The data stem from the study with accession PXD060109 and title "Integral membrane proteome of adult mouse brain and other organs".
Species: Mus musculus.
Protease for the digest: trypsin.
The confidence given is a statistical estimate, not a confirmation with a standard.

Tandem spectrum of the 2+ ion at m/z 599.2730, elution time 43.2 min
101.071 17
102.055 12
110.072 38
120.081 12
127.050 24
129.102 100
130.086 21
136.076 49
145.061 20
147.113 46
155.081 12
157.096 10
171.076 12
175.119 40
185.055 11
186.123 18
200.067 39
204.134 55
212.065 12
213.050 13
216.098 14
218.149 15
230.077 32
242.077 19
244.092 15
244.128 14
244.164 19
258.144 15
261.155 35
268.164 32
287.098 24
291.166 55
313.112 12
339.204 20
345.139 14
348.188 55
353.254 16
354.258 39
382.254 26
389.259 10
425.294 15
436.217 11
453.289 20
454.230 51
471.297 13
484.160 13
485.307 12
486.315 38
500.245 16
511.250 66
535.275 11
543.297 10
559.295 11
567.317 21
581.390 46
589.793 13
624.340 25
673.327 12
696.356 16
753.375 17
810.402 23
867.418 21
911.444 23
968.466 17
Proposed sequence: DNTNE(+57.02)IYSGK
Assignment confidence: tentative
Precursor neutral mass: 1196.531 Da
Peak identities:
y1 147.113
y2 204.134
y3 291.166
y4 454.230
y5 567.317
y6 753.375
y7 867.418
y8 968.466
b2 230.077
y1-H2O 129.102
y1-NH3 130.086
y2-H2O 186.123
y4-H2O 436.217
b2-H2O 212.065
b2-NH3 213.050
b3-H2O 313.112
Imm-Y 136.076